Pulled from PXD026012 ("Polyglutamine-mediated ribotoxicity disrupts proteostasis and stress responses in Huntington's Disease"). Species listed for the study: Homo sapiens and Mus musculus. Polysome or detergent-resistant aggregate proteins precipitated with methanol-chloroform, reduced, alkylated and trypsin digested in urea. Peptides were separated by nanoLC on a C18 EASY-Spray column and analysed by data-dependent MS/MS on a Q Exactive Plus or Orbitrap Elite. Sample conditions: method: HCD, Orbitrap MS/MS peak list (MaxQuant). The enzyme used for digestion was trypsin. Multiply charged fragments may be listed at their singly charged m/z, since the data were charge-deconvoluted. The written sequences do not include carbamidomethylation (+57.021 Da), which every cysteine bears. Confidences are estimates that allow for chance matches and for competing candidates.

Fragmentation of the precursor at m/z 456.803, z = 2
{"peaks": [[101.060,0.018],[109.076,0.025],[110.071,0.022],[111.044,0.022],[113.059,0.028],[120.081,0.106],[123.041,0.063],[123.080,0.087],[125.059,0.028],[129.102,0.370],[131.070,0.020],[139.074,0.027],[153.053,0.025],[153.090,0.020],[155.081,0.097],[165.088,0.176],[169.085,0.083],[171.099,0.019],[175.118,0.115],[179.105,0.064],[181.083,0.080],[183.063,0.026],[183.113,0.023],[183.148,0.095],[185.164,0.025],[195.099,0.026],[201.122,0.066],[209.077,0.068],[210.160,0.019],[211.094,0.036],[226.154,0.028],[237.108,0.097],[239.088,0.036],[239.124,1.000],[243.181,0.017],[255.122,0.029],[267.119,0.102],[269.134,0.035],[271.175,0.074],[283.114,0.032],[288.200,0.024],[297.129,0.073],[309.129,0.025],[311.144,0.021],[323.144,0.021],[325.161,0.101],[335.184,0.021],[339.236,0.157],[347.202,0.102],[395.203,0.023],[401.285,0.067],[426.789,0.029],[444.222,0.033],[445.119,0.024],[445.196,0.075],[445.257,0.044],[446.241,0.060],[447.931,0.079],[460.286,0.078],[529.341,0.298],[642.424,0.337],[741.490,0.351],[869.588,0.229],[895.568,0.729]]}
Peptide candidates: {"KAALAGLLR": "confident, 99%"}
Formula: C41H77N13O10
Monoisotopic mass: 911.5916 Da
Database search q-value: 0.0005
Neutral mass: 911.591 Da
Marked peaks: 175.118 -> y1 | 183.113 -> b2-NH3 | 243.181 -> a3 | 271.175 -> b3 | 288.200 -> y2 | 401.285 -> y3 | 529.341 -> y5 | 642.424 -> y6